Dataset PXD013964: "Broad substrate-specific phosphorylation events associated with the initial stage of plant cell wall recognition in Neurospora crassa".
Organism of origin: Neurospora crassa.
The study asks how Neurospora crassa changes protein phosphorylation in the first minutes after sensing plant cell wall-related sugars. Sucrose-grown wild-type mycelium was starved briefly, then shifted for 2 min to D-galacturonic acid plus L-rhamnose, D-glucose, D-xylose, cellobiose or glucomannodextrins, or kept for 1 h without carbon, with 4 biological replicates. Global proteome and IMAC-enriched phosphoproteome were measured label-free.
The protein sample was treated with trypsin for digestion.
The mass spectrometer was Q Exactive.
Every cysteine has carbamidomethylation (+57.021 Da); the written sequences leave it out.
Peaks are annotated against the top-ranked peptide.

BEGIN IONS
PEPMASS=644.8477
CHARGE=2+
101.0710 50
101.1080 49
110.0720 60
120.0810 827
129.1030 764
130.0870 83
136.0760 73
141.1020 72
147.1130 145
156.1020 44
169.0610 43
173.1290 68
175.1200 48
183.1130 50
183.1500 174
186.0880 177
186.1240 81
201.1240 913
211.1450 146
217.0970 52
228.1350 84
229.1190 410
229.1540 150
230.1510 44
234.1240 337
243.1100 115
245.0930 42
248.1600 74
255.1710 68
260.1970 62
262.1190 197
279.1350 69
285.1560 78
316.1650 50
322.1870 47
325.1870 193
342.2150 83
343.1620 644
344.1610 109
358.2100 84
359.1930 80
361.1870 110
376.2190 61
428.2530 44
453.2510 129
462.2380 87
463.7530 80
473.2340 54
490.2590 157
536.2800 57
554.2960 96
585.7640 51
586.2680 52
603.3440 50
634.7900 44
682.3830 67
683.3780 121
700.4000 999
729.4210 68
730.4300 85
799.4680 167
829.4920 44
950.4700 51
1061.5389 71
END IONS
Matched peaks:
101.0710 → imm(Q)
101.1080 → imm(K)
120.0810 → imm(F)
129.1030 → y1-H2O+
130.0870 → y1-NH3+
147.1130 → y1+
183.1500 → int(PL-CO)
201.1240 → a2+
211.1450 → int(PL)
228.1350 → int(IN)
229.1190 → b2+
230.1510 → y2-H2O+
234.1240 → int(NF-CO)
243.1100 → int(NQ)
248.1600 → y2+
262.1190 → int(NF)
325.1870 → int(PLN)
343.1620 → b3+
358.2100 → y3-H2O+
359.1930 → y3-NH3+
361.1870 → int(NFV)
376.2190 → y3+
473.2340 → y4-NH3+
490.2590 → y4+
554.2960 → int(PLNQT)
603.3440 → y5+
682.3830 → y6-H2O+
683.3780 → y6-NH3+
700.4000 → y6+
799.4680 → y7+
Call: DINFVPLNQTK
Conf.: near certain
Mods: none | Theoretical neutral mass: 1287.6823 Da | Precursor error: -1.1 ppm | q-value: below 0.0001 | From protein: phenylalanine--tRNA ligase (NCU08888, Q1K6A2) | Protein positions: 171-181 | Organism: Neurospora crassa | Neutral mass: 1287.681 Da | Order not shown by the fragments: D1-I2